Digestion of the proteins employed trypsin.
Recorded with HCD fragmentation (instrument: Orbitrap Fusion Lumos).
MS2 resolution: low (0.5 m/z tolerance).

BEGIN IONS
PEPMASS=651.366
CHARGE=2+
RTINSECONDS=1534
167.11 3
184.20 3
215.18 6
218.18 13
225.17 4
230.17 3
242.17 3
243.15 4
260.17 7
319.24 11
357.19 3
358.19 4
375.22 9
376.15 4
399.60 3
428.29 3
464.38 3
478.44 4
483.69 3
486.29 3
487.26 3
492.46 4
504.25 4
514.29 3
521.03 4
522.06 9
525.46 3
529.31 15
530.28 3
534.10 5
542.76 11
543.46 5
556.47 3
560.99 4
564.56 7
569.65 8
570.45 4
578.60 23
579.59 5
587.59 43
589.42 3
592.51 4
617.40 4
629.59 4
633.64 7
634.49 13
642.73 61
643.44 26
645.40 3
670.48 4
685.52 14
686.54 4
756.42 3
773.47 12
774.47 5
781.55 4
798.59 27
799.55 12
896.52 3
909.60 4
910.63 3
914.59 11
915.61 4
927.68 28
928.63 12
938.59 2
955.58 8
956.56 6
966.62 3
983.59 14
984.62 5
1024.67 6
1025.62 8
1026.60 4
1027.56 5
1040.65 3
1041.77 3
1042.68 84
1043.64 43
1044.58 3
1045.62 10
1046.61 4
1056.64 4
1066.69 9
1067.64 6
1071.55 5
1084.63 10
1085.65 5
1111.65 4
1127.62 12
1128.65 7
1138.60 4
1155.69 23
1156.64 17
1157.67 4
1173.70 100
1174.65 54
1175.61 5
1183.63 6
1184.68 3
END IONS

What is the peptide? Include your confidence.
KMDEIRPITAK
Confidence: 99%

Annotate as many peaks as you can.
y10+: 1173.70
y9+: 1042.68
parent-H2O++: 642.73
y10+ iso1: 1174.65
y9+ iso1: 1043.64
y10++: 587.59
y8+: 927.68
y7+: 798.59
b10+: 1155.69
b10++ or y10-H2O++: 578.60
y5+: 529.31
y6+: 685.52
b8+: 983.59
y2+: 218.18
y7+ iso1: 799.55
y8+ iso1: 928.63
b6+: 773.47
y3+: 319.24
b9+: 1084.63
y9++: 522.06
b3+: 375.22
b9-H2O+: 1066.69
y9-NH3+: 1025.62
a8+: 955.58
b2+: 260.17
y9-H2O+: 1024.67
b8+ iso1: 984.62
b6+ iso1: 774.47
b9+ iso1: 1085.65
a9+: 1056.64
b4+: 504.25
b3-NH3+: 358.19
y7-NH3+: 781.55
y9-NH3+ iso1: 1026.60
y8-H2O+: 909.60
b5+: 617.40
y6+ iso1: 686.54
b10-NH3+: 1138.60
b2-NH3+: 243.15
b3-H2O+: 357.19
b8-NH3+: 966.62
b2-H2O+: 242.17
b6-NH3+: 756.42
b4-NH3+: 487.26
y5+ iso1: 530.28
b4-H2O+: 486.29

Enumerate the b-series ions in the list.
b2, b3, b4, b5, b6, b8, b9 and b10.

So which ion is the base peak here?
At m/z 1173.70 the ion is y10+, which denotes the last 10 residues (MDEIRPITAK), charge 1+.